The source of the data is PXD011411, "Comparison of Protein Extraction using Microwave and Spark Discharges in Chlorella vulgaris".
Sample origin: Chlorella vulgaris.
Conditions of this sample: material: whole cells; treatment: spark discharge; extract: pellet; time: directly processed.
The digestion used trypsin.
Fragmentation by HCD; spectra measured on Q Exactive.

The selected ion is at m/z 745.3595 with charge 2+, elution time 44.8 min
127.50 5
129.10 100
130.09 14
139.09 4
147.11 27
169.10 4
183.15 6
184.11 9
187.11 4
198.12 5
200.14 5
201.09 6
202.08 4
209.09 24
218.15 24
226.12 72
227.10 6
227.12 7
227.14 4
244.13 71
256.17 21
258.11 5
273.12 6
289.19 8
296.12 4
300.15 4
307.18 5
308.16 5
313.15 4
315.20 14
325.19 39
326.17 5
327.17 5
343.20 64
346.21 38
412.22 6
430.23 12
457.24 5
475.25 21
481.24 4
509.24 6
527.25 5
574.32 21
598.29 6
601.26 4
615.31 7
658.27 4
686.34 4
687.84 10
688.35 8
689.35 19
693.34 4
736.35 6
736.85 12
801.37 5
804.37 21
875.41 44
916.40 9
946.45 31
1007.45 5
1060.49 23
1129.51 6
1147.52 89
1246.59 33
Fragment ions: 147.11: y1 | 218.15: y2 | 289.19: y3 | 346.21: y4 | 475.25: y5 | 574.32: y6 | 689.35: y7 | 804.37: y8 | 875.41: y9 | 946.45: y10 | 1060.49: y11 | 1147.52: y12 | 1246.59: y13 | 687.84: y14^2 | 244.13: b2 | 343.20: b3 | 430.23: b4 | 615.31: b6 | 686.34: b7 | 801.37: b8 | 916.40: b9 | 129.10: y1-H2O | 130.09: y1-NH3 | 200.14: y2-H2O | 457.24: y5-H2O | 1129.51: y12-H2O | 226.12: b2-H2O | 227.10: b2-NH3 | 325.19: b3-H2O | 326.17: b3-NH3 | 412.22: b4-H2O | 527.25: b5-NH3 | 598.29: b6-NH3 | 315.20: a3 | 736.35: precursor-H2O^2 | 736.85: precursor-NH3^2 | 169.10: internal-VS-H2O | 187.11: internal-VS | 202.08: internal-SN | 258.11: internal-AAD | 273.12: internal-SNA
Plausible peptides:
  DKVSNAADDVEGAAK (prob. 0.99)
Modified residues: none | Elemental formula: C60H100N18O26 | Calculated monoisotopic mass: 1488.7056 Da | Mass error: -0.8 ppm | Intensity explained: 85% | Cleavages seen: 14 of 14 | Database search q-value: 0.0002